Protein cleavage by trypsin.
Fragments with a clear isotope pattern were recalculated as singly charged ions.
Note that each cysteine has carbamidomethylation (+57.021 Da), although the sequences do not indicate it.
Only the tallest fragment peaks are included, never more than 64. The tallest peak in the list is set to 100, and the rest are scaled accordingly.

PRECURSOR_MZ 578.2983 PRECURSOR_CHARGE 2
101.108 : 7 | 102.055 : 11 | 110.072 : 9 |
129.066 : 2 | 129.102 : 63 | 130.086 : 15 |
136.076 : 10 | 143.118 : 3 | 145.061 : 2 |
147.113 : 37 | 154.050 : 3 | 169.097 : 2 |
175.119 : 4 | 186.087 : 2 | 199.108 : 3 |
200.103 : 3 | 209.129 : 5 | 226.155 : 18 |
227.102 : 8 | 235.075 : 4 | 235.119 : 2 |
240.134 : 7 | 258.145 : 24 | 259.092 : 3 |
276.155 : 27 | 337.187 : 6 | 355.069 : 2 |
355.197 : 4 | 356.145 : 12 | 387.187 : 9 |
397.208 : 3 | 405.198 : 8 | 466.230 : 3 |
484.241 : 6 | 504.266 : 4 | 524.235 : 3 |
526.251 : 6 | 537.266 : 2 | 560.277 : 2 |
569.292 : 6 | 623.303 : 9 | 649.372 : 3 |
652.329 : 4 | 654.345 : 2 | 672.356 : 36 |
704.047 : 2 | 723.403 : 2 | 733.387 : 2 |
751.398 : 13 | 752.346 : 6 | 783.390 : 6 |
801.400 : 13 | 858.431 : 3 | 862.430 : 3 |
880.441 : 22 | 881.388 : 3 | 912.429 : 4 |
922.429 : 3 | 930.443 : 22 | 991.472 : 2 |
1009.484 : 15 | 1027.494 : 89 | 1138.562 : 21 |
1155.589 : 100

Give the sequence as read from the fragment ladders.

The uncharged mass of the precursor at m/z 578.2983 (2+) is 1154.582 Da.

y ladder from the C-terminus, baseline water + proton = 19.018:
y1 147.113: +128.095 = K
y2 276.155: +129.042 = E
y3 405.198: +129.043 = E
y4 504.266: +99.068 = V
y6 672.356: +168.090 = a gap (could be A + P, in either order)
y7 801.400: +129.044 = E
y8 930.443: +129.043 = E
y9 1027.494: +97.051 = P
What remains between the final y ion and the whole peptide (MH+)? 128.10 = K

b ladder (N-terminus first), start = proton (1.007):
b2 226.155: +225.148 = a gap (could be K + P, in either order)
b3 355.197: +129.042 = E
b4 484.241: +129.044 = E
b6 652.329: +168.088 = a gap (could be A + P, in either order)
b7 751.398: +99.069 = V
b8 880.441: +129.043 = E
b9 1009.484: +129.043 = E
Going from the last b ion to the whole peptide (MH+ minus water): 128.09 = K

From these steps alone: KPEE<gap 168.088>VEEK.

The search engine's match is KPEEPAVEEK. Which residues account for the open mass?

168.088 Da is PA, whose residues add up to 168.090.
Total: 1154.582 Da calculated, 1154.582 Da from the precursor.

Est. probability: 99%
Identified fragments: 101.11 a1, 102.06 imm. E, 129.10 y1-H2O, 130.09 y1-NH3, 147.11 y1, 169.10 int. PA, 199.11 int. PE-CO, 209.13 b2-NH3, 226.16 b2, 227.10 int. PE, 258.15 y2-H2O, 259.09 int. EE, 276.16 y2, 337.19 b3-H2O, 355.20 b3, 356.15 int. PEE, 387.19 y3-H2O, 397.21 int. EPAV, 405.20 y3, 466.23 b4-H2O, 484.24 b4, 504.27 y4, 524.24 int. PEEPA, 526.25 int. PAVEE, 569.29 p-H2O(2+), 623.30 int. PEEPAV, 652.33 b6, 654.35 y6-H2O, 672.36 y6, 723.40 a7, 733.39 b7-H2O, 751.40 b7, 783.39 y7-H2O, 801.40 y7, 862.43 b8-H2O, 880.44 b8, 912.43 y8-H2O, 930.44 y8, 991.47 b9-H2O, 1009.48 b9, 1027.49 y9, 1155.59 p